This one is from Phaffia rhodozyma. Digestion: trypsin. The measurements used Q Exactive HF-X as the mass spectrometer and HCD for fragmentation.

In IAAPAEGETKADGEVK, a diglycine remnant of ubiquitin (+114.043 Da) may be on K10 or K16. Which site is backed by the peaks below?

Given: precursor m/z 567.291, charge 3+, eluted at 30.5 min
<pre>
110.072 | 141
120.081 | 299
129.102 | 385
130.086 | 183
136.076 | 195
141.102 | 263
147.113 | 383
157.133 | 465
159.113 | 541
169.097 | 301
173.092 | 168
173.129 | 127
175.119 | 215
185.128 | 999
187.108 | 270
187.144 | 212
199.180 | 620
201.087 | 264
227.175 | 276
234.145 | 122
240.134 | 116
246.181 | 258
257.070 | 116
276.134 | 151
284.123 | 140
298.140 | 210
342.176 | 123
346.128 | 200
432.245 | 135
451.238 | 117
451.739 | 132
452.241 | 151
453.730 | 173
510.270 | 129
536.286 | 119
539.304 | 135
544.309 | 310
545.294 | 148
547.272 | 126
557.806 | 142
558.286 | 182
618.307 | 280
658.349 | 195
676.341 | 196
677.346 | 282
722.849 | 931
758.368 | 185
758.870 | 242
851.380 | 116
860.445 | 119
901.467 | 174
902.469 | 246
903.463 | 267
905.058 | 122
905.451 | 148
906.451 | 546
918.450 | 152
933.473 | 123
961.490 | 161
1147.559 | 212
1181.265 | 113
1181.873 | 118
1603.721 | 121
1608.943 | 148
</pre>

Site = K10; peptide = IAAPAEGETK[GG]ADGEVK. Looking at y1 at 147.113, y2 at 246.181 and y6 at 618.307, the match is with K10, not with K16.

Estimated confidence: near certain, 99%
Assigned peaks:
mz,ion
147.113,y1
246.181,y2
432.245,y4
547.272,y5
618.307,y6
860.445,y7
961.490,y8
1147.559,y10
722.849,y13^2
758.368,y14^2
185.128,b2
129.102,y1-H2O
130.086,y1-NH3
157.133,a2
240.134,internal-AAP
298.140,internal-PAE
758.870,y14^2 M+1